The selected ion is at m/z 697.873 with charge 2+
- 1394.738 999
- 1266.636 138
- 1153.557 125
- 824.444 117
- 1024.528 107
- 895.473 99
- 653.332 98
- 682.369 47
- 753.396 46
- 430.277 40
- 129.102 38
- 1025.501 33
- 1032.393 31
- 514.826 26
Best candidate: KLEEAAAHDAALR (prob. 99%)
Formula: C59H99N19O20 | Calculated monoisotopic mass: 1393.7314 Da | Cleavages seen: 8 of 12 | From protein: Uncharacterized protein LOC113494159 isoform X1 (LOC113494159, A0A7E5VIY4) | Location: 761-773 | Organism: Trichoplusia ni | Order not fixed by the main ion series: H8-D9, A10-R13
Marked peaks:
y4 430.277
y6 682.369
y7 753.396
y8 824.444
y9 895.473
y10 1024.528
y11 1153.557
y12 1266.636
precursor 1394.738

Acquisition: Organisms in this study: Spodoptera frugiperda and Trichoplusia ni. Recorded for this sample: strain: High Five; material: cells; extract: tryptic peptides, high pH reversed-phase prefractionated; method: MaxQuant Andromeda peak list, HCD FTMS. The protease used was trypsin. Fragment m/z values are singly charged equivalents where a charge could be assigned, and as recorded otherwise.